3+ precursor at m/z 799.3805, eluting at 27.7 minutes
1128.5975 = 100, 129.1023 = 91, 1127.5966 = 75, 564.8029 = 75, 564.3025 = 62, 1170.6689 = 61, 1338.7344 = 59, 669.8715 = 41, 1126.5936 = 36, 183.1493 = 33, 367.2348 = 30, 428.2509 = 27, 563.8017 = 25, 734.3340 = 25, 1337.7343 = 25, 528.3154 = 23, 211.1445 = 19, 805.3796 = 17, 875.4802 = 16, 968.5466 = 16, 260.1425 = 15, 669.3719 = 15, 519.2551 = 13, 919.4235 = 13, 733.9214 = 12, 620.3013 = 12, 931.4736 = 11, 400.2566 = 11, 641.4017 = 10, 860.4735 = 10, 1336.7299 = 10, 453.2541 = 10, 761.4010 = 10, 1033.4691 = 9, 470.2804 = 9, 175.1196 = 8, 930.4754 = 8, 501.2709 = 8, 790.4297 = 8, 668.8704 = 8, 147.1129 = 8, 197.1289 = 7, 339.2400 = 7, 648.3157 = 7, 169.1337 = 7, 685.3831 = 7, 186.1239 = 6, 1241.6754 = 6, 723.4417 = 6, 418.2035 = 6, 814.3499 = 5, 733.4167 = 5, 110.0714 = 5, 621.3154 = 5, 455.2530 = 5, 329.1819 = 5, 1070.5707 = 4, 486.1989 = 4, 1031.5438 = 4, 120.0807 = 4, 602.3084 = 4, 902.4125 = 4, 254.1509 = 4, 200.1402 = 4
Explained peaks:
175.1196 y_1 +R
418.2035 y_3 +QD
519.2551 y_4 +T
620.3013 y_5 +T
805.3796 y_7 +AN
919.4235 y_8 +N
1033.4691 y_9 +N
186.1239 b_2 +GK
260.1425 b_4++ +WF
648.3157 b_5 +E
761.4010 b_6 +I
860.4735 b_7 +V
930.4754 b_8-NH3
120.0807 immonium F
ID: GKWFEIVSSNGGTNNANTTQDR
Match confidence: 0.90
PTMs: none | Calculated monoisotopic mass: 2395.1153 Da | Precursor mass error: +1.8 ppm | Share of listed intensity explained: 12% | From protein: Peptidase M16 domain protein (Celly_1021, F0RE88) | Location: 85-106 | Organism: Cellulophaga lytica | Residues whose order the peaks leave open: G1-K2, W3-F4, S8-T13, A16-N17, Q20-D21

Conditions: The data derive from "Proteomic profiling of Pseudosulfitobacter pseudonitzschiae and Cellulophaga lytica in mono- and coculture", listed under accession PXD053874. The study's record names Cellulophaga lytica and Pseudosulfitobacter pseudonitzschiae. Conditions of this sample: material: cells from agar colonies; medium: RMAR agar (1.2% agar). Protein cleavage by trypsin. Note that the data were acquired on Orbitrap Exploris 480 with HCD fragmentation.